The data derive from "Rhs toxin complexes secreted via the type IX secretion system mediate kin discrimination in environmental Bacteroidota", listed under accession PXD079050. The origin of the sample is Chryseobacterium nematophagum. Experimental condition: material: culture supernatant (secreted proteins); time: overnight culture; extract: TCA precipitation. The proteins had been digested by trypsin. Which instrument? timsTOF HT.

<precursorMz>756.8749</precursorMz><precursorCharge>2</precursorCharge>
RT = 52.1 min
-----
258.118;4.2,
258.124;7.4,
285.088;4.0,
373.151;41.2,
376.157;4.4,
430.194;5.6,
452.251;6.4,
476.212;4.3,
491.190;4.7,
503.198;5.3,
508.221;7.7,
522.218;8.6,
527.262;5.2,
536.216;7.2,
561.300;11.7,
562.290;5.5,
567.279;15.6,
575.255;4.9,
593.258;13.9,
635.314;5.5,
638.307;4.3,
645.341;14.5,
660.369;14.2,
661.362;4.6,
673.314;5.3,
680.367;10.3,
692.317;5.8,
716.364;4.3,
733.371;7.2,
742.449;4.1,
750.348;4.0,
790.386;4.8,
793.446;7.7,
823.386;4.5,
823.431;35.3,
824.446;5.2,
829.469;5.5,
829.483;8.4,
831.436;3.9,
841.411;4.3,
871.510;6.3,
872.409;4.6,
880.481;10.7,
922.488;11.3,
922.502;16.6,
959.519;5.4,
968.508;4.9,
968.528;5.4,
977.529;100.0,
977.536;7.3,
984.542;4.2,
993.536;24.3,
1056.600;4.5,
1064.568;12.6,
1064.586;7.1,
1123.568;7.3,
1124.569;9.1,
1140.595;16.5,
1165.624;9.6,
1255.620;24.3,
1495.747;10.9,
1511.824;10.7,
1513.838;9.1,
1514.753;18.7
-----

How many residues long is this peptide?
Residue count: 13.

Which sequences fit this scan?
AWDYPSLLDAYAK
Est. probability: 99%
Runners-up: none

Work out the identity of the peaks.
  977.529 y9
  373.151 b3
  1255.620 y11
  1140.595 y10
  567.279 y5
  880.481 y8
  680.367 y6
  1124.569 y10-NH3 iso1
  793.446 y7
  508.221 a4
  258.124 b2
  1123.568 y10-NH3
  536.216 b4
  452.251 y4
  562.290 y10-NH3^2
  959.519 y9-H2O